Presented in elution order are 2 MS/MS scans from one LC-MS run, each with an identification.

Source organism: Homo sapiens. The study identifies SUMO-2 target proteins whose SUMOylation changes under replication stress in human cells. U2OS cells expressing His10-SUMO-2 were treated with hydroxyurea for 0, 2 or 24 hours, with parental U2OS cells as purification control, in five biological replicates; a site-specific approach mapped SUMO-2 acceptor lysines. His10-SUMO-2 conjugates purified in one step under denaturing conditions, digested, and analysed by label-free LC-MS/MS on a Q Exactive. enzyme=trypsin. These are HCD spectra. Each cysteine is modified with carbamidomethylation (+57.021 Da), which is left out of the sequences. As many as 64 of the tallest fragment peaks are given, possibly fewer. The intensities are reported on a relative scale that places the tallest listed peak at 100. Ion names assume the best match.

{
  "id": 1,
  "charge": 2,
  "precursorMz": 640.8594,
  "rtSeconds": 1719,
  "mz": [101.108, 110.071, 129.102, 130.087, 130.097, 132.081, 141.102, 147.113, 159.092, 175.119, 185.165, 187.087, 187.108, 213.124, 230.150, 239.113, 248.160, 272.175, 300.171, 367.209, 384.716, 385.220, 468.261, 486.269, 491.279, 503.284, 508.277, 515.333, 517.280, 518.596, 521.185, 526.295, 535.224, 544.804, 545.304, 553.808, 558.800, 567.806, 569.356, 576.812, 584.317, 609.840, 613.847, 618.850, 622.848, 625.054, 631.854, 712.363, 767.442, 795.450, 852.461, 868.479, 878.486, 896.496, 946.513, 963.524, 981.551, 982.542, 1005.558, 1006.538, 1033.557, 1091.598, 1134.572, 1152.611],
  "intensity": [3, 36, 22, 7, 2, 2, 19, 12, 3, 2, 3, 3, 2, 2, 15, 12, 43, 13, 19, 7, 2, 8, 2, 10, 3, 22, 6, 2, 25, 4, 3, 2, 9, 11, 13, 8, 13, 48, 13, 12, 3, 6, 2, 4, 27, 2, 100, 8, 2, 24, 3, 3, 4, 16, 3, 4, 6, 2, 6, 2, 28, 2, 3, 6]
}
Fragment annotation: 147.113 (y_1 +K), 248.160 (y_2 +T), 385.220 (y_3 +H), 486.269 (y_4 +T), 712.363 (y_6 +PE), 981.551 (y_8 +LR), 491.279 (y_8^2), 584.317 (y_9^2 +W), 300.171 (b_2 +LW), 569.356 (b_4 +LR), 795.450 (b_6 +PE), 896.496 (b_7 +T), 1033.557 (b_8 +H), 517.280 (b_8^2), 567.806 (b_9^2 +T), 129.102 (y_1-H2O), 130.087 (y_1-NH3), 230.150 (y_2-H2O), 367.209 (y_3-H2O), 468.261 (y_4-H2O), 878.486 (b_7-H2O), 508.277 (b_8-H2O^2), 558.800 (b_9-H2O^2), 272.175 (a_2), 1005.558 (a_8), 631.854 (precursor-H2O^2), 239.113 (internal TH), 101.108 (immonium K), 110.071 (immonium H), 159.092 (immonium W)
Sequence: LWLRPETHTK (confident, 99%)
Modifications: none; Calculated mass: 1279.7037 Da; Precursor mass error: +0.4 ppm; Share of listed intensity explained: 73%; Stretches of unproven order: L3-R4, P5-E6

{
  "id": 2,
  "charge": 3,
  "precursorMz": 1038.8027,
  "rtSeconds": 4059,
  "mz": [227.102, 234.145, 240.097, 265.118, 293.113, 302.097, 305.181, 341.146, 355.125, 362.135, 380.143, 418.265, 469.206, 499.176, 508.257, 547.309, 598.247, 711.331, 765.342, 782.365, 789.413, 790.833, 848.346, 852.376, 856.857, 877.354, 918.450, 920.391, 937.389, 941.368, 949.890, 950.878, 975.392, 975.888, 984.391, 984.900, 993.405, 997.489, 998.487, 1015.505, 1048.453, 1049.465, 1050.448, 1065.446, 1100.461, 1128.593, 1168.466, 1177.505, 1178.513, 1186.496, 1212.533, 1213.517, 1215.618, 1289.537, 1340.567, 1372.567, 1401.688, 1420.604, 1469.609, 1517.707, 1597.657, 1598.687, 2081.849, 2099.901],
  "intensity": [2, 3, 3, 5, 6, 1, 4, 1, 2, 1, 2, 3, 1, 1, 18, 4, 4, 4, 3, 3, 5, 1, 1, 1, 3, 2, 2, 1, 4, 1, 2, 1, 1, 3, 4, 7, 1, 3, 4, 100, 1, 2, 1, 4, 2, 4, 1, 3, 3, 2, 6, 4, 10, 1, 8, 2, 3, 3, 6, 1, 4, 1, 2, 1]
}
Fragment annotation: 234.145 (y_2 +SK), 305.181 (y_3 +A), 418.265 (y_4 +L), 547.309 (y_5 +E), 789.413 (y_7 +NQ), 918.450 (y_8 +E), 1015.505 (y_9 +P), 508.257 (y_9^2), 1128.593 (y_10 +I), 1215.618 (y_11 +S), 1401.688 (y_13 +GE), 293.113 (b_2 +YE), 380.143 (b_3 +S), 937.389 (b_7), 469.206 (b_7^2), 1065.446 (b_8 +Q), 1212.533 (b_9 +F), 1340.567 (b_10 +Q), 1469.609 (b_11 +E), 1597.657 (b_12 +Q), 856.857 (b_13^2 +D), 949.890 (b_15^2 +GE), 993.405 (b_16^2 +S), 997.489 (y_9-H2O), 998.487 (y_9-NH3), 362.135 (b_3-H2O), 598.247 (b_9-NH3^2), 790.833 (b_12-NH3^2), 848.346 (b_13-NH3^2), 941.368 (b_15-NH3^2), 984.391 (b_16-H2O^2), 984.900 (b_16-NH3^2), 2081.849 (b_17-NH3), 265.118 (a_2), 227.102 (internal PE), 302.097 (internal DGE), 341.146 (internal PEN), 711.331 (internal PENQEL)
Sequence: YESFCLHQFQEQDGESIPENQELASK with an M+1 precursor (fairly confident, 90%)
Modifications: only the fixed ones; Calculated mass: 3112.3720 Da; Share of listed intensity explained: 82%; Stretches of unproven order: Y1-E2, F4-H7, G14-E15, N20-Q21, S25-K26